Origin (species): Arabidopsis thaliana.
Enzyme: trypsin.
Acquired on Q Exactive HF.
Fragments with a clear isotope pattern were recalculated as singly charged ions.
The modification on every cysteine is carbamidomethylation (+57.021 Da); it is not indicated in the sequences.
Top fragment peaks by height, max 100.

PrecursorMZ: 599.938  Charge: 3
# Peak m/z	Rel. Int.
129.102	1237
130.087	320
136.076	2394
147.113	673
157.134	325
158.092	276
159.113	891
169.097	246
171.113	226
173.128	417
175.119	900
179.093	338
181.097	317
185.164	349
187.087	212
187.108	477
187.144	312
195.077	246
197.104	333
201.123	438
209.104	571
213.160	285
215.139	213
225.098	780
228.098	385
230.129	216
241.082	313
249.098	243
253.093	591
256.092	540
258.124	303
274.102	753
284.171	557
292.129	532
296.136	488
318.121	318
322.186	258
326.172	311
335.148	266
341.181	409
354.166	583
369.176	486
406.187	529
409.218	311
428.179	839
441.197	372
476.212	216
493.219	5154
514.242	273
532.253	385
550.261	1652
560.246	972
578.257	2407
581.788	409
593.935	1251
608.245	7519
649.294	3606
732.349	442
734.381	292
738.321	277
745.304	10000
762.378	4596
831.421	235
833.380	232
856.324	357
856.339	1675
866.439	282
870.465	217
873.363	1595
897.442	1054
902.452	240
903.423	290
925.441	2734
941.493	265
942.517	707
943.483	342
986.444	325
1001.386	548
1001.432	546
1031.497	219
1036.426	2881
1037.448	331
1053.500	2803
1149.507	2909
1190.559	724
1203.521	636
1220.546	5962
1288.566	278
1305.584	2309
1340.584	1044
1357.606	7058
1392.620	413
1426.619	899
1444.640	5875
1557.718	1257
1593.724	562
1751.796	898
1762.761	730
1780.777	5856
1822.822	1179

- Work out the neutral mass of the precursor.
  1796.792 Da, which is the difference m/z − 1.00728 multiplied by 3.

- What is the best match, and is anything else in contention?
  [Gln->pyro-Glu]-QELSHALYQHDSACR
Assignment confidence: 99%

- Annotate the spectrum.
  136.076  immonium Y
158.092  y1-NH3
173.128  int. LS-CO
175.119  y1
197.104  int. SH-CO
201.123  int. LS
209.104  int. HA
225.098  int. SH
241.082  b2
253.093  int. HD
256.092  int. DSA-H2O
274.102  int. DSA
292.129  int. YQ
296.136  int. SHA
318.121  y2-NH3
322.186  int. HAL
326.172  a3
335.148  y2
354.166  b3
406.187  y3
409.218  int. LSHA
428.179  y7-H2O(2+)
441.197  b4
493.219  y4
550.261  a5
560.246  b5-H2O
578.257  b5
593.935  p-H2O(3+)
608.245  y5
649.294  b6
734.381  a7
745.304  y6
762.378  b7
856.339  y7-NH3
873.363  y7
897.442  a8
925.441  b8
1036.426  y8
1053.500  b9
1149.507  y9
1190.559  b10
1203.521  y10-NH3
1220.546  y10
1288.566  b11-NH3
1305.584  b11
1340.584  y11-NH3
1357.606  y11
1392.620  b12
1426.619  y12-H2O
1444.640  y12
1557.718  y13